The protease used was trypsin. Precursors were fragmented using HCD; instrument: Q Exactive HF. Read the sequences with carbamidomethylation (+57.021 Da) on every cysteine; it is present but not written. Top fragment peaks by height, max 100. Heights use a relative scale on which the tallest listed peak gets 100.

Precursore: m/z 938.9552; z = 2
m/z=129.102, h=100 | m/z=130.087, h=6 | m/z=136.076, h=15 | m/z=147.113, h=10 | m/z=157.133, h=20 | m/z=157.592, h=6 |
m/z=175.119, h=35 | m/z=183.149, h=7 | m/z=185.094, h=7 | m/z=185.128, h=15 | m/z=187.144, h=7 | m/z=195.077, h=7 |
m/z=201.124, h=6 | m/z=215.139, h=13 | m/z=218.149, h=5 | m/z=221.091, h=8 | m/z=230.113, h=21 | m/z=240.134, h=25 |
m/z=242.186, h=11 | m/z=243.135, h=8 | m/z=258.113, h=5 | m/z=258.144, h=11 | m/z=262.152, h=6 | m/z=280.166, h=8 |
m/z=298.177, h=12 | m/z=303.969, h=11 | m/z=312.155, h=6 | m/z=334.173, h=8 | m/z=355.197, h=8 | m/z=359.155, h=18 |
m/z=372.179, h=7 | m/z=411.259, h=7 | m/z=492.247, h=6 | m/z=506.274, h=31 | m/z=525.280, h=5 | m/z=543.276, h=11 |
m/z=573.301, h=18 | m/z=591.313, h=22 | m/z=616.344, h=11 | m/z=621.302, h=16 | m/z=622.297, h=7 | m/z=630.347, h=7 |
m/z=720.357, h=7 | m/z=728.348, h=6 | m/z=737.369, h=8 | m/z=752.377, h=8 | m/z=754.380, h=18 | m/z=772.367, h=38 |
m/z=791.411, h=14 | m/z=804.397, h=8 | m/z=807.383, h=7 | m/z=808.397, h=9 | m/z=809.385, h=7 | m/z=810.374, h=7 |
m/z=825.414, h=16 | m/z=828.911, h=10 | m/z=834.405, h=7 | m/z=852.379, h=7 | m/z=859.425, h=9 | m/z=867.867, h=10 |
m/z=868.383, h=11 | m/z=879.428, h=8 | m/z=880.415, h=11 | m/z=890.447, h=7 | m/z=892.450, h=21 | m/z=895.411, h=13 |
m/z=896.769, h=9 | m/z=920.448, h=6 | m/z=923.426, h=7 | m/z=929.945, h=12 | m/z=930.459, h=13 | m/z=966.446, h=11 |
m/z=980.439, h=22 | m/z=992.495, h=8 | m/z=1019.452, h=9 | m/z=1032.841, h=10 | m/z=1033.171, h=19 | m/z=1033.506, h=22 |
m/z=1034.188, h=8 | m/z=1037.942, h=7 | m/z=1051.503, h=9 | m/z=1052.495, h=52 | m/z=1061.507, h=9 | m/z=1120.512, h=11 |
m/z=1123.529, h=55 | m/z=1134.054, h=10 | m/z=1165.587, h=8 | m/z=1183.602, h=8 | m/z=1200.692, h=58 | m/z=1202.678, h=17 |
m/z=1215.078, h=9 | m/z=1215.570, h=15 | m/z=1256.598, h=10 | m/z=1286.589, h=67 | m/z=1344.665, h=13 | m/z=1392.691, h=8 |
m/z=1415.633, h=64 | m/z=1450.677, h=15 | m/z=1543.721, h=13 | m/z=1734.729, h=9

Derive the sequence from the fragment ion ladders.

In neutral form, the 2+ precursor at m/z 938.9552 has a mass of 1875.896 Da.

From the C-terminus, the y series, with water plus one proton (19.018) as its origin:
y1 175.119: +156.101 = R
y2 262.152: +87.033 = S
y4 506.274: +244.122 = a gap that fits F + P, or L/I + M (order open)
y5 621.302: +115.028 = D
y6 720.357: +99.055 = V
y7 791.411: +71.054 = A
y8 892.450: +101.039 = T
y9 1052.495: +160.045 = C(+57.02)
y10 1123.529: +71.034 = A
y11 1286.589: +163.060 = Y
y12 1415.633: +129.044 = E
y13 1543.721: +128.088 = K
Subtracting the last y ion from MH+: 333.18 = an open gap

Beginning at a proton (1.007), read the b ions from the N-terminus:
b2 221.091: +220.084 = a gap that fits G + Y (order open)
b3 334.173: +113.082 = L/I
b5 591.313: +257.140 = a gap that fits E + K, or R + T (order open)
b6 754.380: +163.067 = Y
b7 825.414: +71.034 = A
b ion 1256.598: +431.184 = an open gap

That gives [220.084 Da]LKEYACTAVD[244.122 Da]SR; these steps do not settle the rest. Any L could be I.

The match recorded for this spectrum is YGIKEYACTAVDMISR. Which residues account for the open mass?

Gap 220.084 -> YG (220.085)
Gap 244.122 -> MI (244.125)
Whole peptide: calculated 1875.886 Da, measured 1875.896.

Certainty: 90%
Annotation: 136.08 (Y immonium), 175.12 (y1), 221.09 (b2), 262.15 (y2), 334.17 (b3), 492.25 (KEYA internal), 506.27 (y4), 573.30 (b5-H2O), 591.31 (b5), 621.30 (y5), 720.36 (y6), 754.38 (b6), 772.37 (y13 2+), 791.41 (y7), 808.40 (b7-NH3), 825.41 (b7), 828.91 (y14 2+), 892.45 (y8), 929.95 (p-H2O 2+), 1052.50 (y9), 1123.53 (y10), 1256.60 (b11), 1286.59 (y11), 1415.63 (y12), 1543.72 (y13)